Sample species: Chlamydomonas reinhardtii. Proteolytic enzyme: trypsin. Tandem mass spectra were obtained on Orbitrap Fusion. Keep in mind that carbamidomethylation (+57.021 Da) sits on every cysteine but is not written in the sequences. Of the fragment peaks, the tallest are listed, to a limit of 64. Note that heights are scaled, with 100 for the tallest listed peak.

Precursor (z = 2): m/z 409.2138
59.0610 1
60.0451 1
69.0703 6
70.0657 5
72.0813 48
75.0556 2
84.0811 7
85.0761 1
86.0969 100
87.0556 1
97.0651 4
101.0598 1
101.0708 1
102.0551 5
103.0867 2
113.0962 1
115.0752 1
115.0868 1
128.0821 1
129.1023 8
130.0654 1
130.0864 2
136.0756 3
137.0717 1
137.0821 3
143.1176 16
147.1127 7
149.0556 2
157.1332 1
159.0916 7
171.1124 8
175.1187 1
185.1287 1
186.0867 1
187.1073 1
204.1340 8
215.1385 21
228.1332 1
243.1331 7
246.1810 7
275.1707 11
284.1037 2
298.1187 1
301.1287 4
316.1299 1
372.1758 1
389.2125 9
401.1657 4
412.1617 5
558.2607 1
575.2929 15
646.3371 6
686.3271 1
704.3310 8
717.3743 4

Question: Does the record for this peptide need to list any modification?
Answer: No, there is none to report.

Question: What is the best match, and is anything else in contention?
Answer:
#1 IEWNAGK, probability 0.99

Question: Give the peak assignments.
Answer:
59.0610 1 unassigned
60.0451 1 unassigned
69.0703 6 unassigned
70.0657 5 unassigned
72.0813 48 unassigned
75.0556 2 unassigned
84.0811 7 imm(K-NH3)
85.0761 1 unassigned
86.0969 100 imm(L/I)
87.0556 1 imm(N)
97.0651 4 unassigned
101.0598 1 unassigned
101.0708 1 unassigned
102.0551 5 imm(E)
103.0867 2 unassigned
113.0962 1 unassigned
115.0752 1 unassigned
115.0868 1 unassigned
128.0821 1 unassigned
129.1023 8 y1-H2O
130.0654 1 unassigned
130.0864 2 y1-NH3
136.0756 3 unassigned
137.0717 1 unassigned
137.0821 3 unassigned
143.1176 16 unassigned
147.1127 7 y1
149.0556 2 unassigned
157.1332 1 unassigned
159.0916 7 imm(W)
171.1124 8 unassigned
175.1187 1 unassigned
185.1287 1 unassigned
186.0867 1 NA internal
187.1073 1 y2-NH3
204.1340 8 y2
215.1385 21 a2
228.1332 1 unassigned
243.1331 7 b2
246.1810 7 unassigned
275.1707 11 y3
284.1037 2 unassigned
298.1187 1 EW-H2O internal
301.1287 4 WN internal
316.1299 1 EW internal
372.1758 1 unassigned
389.2125 9 y4
401.1657 4 unassigned
412.1617 5 unassigned
558.2607 1 y5-NH3
575.2929 15 y5
646.3371 6 unassigned
686.3271 1 y6-H2O
704.3310 8 y6
717.3743 4 unassigned

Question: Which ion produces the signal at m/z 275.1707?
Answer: Ion: y3. m/z: 275.1707. Corresponds to the last 3 residues (AGK), charge 1+.

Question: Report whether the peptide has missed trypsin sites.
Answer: Count: 0.

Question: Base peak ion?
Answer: Peak at m/z 86.0969, assigned imm(L/I): the immonium ion of leucine or isoleucine.